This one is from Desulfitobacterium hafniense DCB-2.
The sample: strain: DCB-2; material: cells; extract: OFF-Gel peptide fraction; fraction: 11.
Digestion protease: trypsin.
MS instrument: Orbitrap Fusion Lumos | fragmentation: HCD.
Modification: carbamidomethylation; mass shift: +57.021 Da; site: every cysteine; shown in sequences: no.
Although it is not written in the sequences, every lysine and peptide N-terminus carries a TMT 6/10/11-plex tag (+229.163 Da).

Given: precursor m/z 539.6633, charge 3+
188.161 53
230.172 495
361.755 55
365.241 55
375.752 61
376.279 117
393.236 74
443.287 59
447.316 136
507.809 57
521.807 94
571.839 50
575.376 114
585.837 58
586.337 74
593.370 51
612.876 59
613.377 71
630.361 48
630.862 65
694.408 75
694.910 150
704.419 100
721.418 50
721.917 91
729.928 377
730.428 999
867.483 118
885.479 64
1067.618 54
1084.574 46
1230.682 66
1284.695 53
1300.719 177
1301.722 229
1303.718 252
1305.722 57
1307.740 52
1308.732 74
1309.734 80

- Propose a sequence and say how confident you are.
  YKYEQAK, 99%

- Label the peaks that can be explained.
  {"230.172": "tag ion", "447.316": "y2+", "867.483": "y5+", "376.279": "y1+", "575.376": "y3+", "704.419": "y4+", "521.807": "b4++", "393.236": "b1+", "586.337": "b5++ iso1", "613.377": "y6++ iso1", "375.752": "b2++", "612.876": "y6++", "585.837": "b5++", "365.241": "a1+"}

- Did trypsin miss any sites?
  The sequence shows 1: after K2.